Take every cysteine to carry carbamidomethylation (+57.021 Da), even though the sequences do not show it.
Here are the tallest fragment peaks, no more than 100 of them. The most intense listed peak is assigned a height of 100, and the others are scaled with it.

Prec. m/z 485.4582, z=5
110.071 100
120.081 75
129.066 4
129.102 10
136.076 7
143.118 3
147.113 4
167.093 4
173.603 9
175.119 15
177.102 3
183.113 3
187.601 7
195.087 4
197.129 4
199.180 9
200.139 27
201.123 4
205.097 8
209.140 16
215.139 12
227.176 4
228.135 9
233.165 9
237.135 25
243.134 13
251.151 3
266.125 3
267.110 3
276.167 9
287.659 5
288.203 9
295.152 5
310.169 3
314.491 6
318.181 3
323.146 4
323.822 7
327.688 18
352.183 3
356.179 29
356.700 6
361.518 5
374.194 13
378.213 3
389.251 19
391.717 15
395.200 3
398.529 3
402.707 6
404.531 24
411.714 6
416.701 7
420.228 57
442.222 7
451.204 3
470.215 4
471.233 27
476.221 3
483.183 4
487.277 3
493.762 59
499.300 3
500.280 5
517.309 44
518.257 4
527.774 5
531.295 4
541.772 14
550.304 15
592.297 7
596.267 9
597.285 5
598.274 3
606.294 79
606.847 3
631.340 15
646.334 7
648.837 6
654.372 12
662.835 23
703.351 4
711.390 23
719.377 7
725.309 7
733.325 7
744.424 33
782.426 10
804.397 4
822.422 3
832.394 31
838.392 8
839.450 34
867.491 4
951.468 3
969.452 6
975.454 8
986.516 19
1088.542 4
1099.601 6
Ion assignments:
y1 +R: 175.119
y2 +T: 276.167
y3 +L: 389.251
y4 +Q: 517.309
y5 +H: 654.372
y5 2+: 327.688
y6 +G: 711.390
y7 +A: 782.426
y7 2+: 391.717
y8 +G: 839.450
y8 2+: 420.228
y9 +F: 986.516
y9 2+: 493.762
y10 +L: 1099.601
y10 2+: 550.304
y11 2+ +I: 606.847
y14 3+ +HIE: 531.295
y17 3+ +SEE: 646.334
b2 +HV: 237.135
b3 +H: 374.194
b3 2+: 187.601
b4 +L: 487.277
b5 2+ +S: 287.659
b6 +E: 703.351
b6 2+: 352.183
b7 +E: 832.394
b7 2+: 416.701
b8 +H: 969.452
b8 3+: 323.822
b9 2+ +I: 541.772
b9 3+: 361.518
b10 2+ +E: 606.294
b10 3+: 404.531
b11 2+ +I: 662.835
b11 3+: 442.222
b12 2+ +L: 719.377
y4-H2O: 499.300
y4-NH3: 500.280
y8-NH3: 822.422
y8-NH3 2+: 411.714
b3-H2O: 356.179
b8-H2O 2+: 476.221
b10-H2O 2+: 597.285
a2: 209.140
a7: 804.397
int GA: 129.066
int GH-CO: 167.093
int FG-CO: 177.102
int LS-H2O: 183.113
int GH: 195.087
int LT-H2O: 197.129
int IL-CO: 199.180
int LS: 201.123
int FG: 205.097
int LT: 215.139
int IL: 227.176
int IE: 243.134
int HL: 251.151
int HQ: 266.125
int EH: 267.110
int LFG: 318.181
int GHQ: 323.146
int SEEH: 483.183
immonium H: 110.071
immonium F: 120.081
Possible sequences:
1. HVHLSEEHIEILFGAGHQLTR - 99%
Calculated mass: 2422.2506 Da; Cleavages seen: 19 of 20; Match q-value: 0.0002; Neutral mass: 2422.255 Da

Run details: Protease: trypsin. Fragmentation: HCD; instrument: Orbitrap Exploris 480.